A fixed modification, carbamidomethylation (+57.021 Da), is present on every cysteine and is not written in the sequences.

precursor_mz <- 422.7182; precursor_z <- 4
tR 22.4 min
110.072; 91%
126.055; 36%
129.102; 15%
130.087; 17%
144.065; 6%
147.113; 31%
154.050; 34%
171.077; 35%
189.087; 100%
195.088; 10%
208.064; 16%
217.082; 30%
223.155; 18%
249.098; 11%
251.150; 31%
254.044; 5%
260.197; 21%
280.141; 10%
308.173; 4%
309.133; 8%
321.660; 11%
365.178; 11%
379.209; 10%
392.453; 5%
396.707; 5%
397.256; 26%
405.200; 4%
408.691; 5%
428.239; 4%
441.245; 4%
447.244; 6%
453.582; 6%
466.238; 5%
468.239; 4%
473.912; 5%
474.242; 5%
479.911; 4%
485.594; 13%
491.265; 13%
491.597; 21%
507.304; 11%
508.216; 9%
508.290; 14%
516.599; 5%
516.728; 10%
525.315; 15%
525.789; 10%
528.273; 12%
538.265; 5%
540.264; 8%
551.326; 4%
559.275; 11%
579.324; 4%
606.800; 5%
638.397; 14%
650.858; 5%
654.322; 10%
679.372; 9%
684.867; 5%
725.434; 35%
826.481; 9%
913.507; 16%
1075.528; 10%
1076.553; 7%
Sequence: SENGHIHSTSLQHIK (confidence 99%)
Elemental formula: C71H114N24O24; Calculated monoisotopic mass: 1686.8438 Da; Precursor error: -0.1 ppm; Matched intensity: 64%; Bond coverage: 12 of 14; Protein's organism: Homo sapiens; Neutral mass: 1686.844 Da; Order not shown by the fragments: S1-E2, H5-I6
Labelled peaks: 189.09: a2, 110.07: imm(H), 725.43: y6, 251.15: int. HI, 147.11: y1, 217.08: b2, 397.26: y3, 491.60: y13+++ iso1, 260.20: y2, 223.16: int. HI-CO, 130.09: y1-NH3, 913.51: y8, 129.10: y1-H2O, 525.32: y4, 638.40: y5, 508.29: y4-NH3, 491.27: y13+++, 507.30: y4-H2O, 195.09: int. GH, 516.73: b10-H2O++, 379.21: int. LQH, 525.79: y9++, 679.37: y12++, 826.48: y7, 309.13: int. NGH, 466.24: int. SLQH, 650.86: y11++, 308.17: int. GHI

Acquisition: The sample is from Homo sapiens. Fragmentation mode: HCD.